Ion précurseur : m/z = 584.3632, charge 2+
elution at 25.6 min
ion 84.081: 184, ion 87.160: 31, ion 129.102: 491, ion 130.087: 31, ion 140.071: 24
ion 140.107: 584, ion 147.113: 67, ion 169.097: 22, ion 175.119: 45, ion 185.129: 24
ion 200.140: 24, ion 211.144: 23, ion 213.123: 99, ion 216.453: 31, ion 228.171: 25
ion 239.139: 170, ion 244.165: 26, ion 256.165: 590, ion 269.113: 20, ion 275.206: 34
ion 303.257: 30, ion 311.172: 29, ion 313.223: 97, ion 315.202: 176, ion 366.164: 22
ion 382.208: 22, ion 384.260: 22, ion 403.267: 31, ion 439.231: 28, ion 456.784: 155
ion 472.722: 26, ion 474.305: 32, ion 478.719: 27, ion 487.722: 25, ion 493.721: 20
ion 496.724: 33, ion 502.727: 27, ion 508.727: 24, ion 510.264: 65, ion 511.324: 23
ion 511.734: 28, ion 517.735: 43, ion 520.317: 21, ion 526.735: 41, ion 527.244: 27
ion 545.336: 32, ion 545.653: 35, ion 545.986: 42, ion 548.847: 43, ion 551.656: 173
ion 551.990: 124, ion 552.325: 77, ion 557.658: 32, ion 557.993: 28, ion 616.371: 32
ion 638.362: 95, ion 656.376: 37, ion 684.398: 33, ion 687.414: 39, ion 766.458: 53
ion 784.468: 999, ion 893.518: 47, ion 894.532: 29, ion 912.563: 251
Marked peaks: imm K-17 (84.081), y1-18 (129.102), y1-17 (130.087), y1 (147.113), int PA (169.097), int AK (200.140), a2 (228.171), b2-17 (239.139), b2 (256.165), y2 (275.206), int PAAA (311.172), int K[Propionyl]K (313.223), int PAAAA (382.208), b3 (384.260), y4 (403.267), int PAAAAG (439.231), y10^2+ (456.784), y5 (474.305), y6 (545.336), y11^2+ (548.847), y7 (616.371), y8 (687.414), y9 (784.468), b10 (893.518), y10 (912.563)
ID: AK[Propionyl]KPAAAAGAKK
Confidence in the match: 90%
Also possible: none close
Modified residues: propionylation on K2
Molecular formula: C52H94N16O14
Mass error: -1.5 ppm
Intensity explained: 60%
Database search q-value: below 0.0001
Source protein: Histone H1.4 (H1-4, P10412)
Protein's organism: Homo sapiens
Neutral mass: 1166.712 Da

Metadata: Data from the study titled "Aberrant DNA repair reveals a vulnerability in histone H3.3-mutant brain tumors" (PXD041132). The sample comes from Homo sapiens. The protease here was trypsin. MS instrument: Q Exactive HF | fragmentation: HCD.